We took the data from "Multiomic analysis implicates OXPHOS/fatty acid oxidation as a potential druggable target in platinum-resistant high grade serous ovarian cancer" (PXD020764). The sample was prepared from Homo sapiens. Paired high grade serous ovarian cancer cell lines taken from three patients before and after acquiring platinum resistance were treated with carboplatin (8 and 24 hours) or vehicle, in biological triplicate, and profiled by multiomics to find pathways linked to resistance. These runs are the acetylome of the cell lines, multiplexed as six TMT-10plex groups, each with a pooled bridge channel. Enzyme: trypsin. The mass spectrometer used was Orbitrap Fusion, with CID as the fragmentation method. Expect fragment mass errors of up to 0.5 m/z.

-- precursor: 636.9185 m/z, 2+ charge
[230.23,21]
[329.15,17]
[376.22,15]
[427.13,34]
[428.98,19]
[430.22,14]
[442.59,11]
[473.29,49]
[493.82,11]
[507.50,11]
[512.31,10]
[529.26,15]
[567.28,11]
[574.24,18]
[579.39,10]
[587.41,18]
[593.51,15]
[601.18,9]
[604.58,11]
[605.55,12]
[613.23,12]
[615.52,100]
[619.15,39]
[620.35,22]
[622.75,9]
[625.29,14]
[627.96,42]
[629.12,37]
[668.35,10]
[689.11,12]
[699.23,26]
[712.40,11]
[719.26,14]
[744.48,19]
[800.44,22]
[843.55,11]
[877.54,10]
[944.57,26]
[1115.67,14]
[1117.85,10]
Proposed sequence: [TMT6plex]-VTVK[Acetyl]TPK[TMT6plex] - 99%
PTMs: a TMT 6/10/11-plex tag on the N-terminus, acetylation on K4 and a TMT 6/10/11-plex tag on K7
Precursor mass error: +0.5 ppm
Intensity explained: 33%
Peak assignments: 329.15 b1+ | 376.22 y1+ | 430.22 b2+ | 473.29 y2+ | 512.31 b3-NH3+ | 529.26 b3+ | 574.24 y3+ | 627.96 prec-H2O++ | 744.48 y4+ | 800.44 b5+ | 843.55 y5+ | 944.57 y6+